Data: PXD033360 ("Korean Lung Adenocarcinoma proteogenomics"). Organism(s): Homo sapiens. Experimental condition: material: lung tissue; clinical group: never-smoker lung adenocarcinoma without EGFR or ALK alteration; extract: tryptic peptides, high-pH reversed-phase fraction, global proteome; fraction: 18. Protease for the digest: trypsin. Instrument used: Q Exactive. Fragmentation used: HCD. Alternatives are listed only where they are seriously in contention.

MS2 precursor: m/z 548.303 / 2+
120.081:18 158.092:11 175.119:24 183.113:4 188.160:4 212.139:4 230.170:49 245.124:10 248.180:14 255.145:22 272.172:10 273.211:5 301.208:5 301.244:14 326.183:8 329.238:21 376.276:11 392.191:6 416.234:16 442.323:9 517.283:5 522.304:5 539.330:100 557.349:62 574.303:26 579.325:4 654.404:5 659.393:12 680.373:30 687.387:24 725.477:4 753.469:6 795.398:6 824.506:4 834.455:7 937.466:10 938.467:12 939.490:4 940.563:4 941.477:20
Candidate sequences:
  [+229.1629]-ADTGLFSR	near certain, 99%
Molecular formula: C45[13C]4H79N12[15N]O15
Monoisotopic mass: 1094.5923 Da
Matched intensity: 43%
Protein: Tripartite motif-containing protein 29 (TRIM29, Q14134)
Location: 156-163
Precursor neutral mass: 1094.591 Da
Peak identities: 120.081 is Imm-F, 158.092 is y(1)-17, 175.119 is y(1), 230.170 is whole tag, 245.124 is y(2)-17, 273.211 is a(1), 301.208 is b(1), 392.191 is y(3)-17, 416.234 is b(2), 517.283 is b(3), 522.304 is y(4), 574.303 is b(4), 579.325 is y(5), 659.393 is a(5), 680.373 is y(6), 687.387 is b(5), 795.398 is y(7), 834.455 is b(6)
Probably mixed in: [+229.1629]-VIDPVAPR/2 at m/z 548.34, with 272.172 is y(2), 442.323 is b(2), 539.330 is y(5), 557.349 is b(3), 654.404 is b(4), 753.469 is b(5), 824.506 is b(6)